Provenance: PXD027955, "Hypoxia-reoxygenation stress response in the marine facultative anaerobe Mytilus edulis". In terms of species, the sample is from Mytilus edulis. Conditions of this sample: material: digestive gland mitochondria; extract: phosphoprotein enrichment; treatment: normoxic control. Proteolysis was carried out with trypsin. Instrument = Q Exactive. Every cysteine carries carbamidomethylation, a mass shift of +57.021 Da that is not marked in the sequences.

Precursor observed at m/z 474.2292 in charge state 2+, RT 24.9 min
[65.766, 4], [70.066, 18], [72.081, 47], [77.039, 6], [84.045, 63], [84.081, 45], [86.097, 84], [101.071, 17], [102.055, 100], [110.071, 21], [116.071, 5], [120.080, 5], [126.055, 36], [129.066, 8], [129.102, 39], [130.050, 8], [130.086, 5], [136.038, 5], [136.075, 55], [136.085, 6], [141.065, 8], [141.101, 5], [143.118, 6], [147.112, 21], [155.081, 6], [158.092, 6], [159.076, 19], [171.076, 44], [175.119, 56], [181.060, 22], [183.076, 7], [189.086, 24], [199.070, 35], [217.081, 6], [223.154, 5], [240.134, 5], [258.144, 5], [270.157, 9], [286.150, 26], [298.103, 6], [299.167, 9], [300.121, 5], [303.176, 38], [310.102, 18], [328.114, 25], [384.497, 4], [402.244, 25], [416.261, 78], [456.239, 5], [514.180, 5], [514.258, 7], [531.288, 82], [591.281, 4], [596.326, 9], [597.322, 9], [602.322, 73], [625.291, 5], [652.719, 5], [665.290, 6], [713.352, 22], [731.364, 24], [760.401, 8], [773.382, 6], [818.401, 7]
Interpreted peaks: 102.06 is a1; 86.10 is L/I immonium; 531.29 is y4; 416.26 is y3; 602.32 is y5; 84.05 is E-H2O immonium; 175.12 is y1; 303.18 is y2; 199.07 is b2-H2O; 286.15 is y2-NH3; 328.11 is b3-H2O; 731.36 is y6; 189.09 is a2; 713.35 is y6-H2O; 101.07 is Q immonium; 818.40 is y7; 514.26 is y4-NH3; 217.08 is b2; 158.09 is y1-NH3; 514.18 is b5-H2O
Proposed peptides:
#1 ESEADLQR 0.90
PTMs: none
Elemental formula: C37H62N12O17
Theoretical neutral mass: 946.4356 Da
Mass error: +8.7 ppm
Intensity explained: 57%
Backbone bonds with an ion: 7 of 7
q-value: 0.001
Species: Mytilus edulis
Observed mass: 946.444 Da